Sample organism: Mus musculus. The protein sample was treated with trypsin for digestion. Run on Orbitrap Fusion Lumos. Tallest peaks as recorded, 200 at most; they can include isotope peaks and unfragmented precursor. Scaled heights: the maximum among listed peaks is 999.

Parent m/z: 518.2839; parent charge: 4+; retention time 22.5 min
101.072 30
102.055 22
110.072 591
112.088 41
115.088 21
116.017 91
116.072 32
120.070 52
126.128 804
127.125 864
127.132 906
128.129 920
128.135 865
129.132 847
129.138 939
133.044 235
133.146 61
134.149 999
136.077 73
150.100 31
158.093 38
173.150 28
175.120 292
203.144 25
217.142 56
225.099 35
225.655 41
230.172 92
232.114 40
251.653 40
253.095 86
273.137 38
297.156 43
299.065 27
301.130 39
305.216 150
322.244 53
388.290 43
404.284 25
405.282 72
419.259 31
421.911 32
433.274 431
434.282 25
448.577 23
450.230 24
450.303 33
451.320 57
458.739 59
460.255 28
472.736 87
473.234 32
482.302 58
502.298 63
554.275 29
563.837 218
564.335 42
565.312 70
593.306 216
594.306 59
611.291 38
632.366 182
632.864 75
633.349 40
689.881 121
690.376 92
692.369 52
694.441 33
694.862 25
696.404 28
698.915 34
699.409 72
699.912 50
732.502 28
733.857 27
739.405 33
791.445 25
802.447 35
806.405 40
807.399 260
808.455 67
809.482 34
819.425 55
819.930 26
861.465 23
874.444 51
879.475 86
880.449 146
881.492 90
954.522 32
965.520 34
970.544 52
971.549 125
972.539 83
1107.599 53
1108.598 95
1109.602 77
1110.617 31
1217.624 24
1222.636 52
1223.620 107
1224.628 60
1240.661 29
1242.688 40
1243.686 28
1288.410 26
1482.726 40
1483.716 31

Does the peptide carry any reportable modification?
Yep: a TMTpro tag on the N-terminus, carbamidomethylation on C2 and a TMTpro tag on K10.

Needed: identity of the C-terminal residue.
Arginine, written R.

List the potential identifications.
(tmtpro)-QC(cam)VDHYNEIK(tmtpro)R
Confidence in the match: 0.99
Close rivals: none

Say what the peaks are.
immonium Q (101.072) | immonium E (102.055) | immonium H (110.072) | immonium R-NH3 (112.088) | reporter ion (126.128) | reporter ion (127.125) | reporter ion (127.132) | reporter ion (128.129) | reporter ion (128.135) | reporter ion (129.132) | reporter ion (129.138) | immonium C(cam) (133.044) | reporter ion (133.146) | reporter ion (134.149) | immonium Y (136.077) | y1-NH3 (158.093) | y1 (175.120) | y2+++ (203.144) | int(DH-CO) (225.099) | int(DH) (253.095) | int(HY-CO) (273.137) | int(HY) (301.130) | whole tag (305.216) | a1 (405.282) | y7+++ (421.911) | b1 (433.274) | b1 iso1 (434.282) | y8+++ (460.255) | b5++ (472.736) | b5++ iso1 (473.234) | y5++ (482.302) | b6++ (554.275) | y6++ (563.837) | y6++ iso1 (564.335) | a2 (565.312) | b2 (593.306) | b2 iso1 (594.306) | b7++ (611.291) | y7++ (632.366) | y7++ iso1 (632.864) | y8++ (689.881) | y8++ iso1 (690.376) | b3 (692.369) | y9++ (739.405) | b4 (807.399) | y10++ (819.425) | y10++ iso1 (819.930)

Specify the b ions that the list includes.
b1, b2, b3, b4, b5, b6 and b7.

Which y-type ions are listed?
y1, y2, y5, y6, y7, y8, y9 and y10.

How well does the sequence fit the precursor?
The deviation from the calculated m/z of 518.2816 is +4.4 ppm.

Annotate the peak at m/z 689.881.
m/z 689.881 is labelled y8++, which refers to the last 8 residues (DHYNEIKR), charge 2+.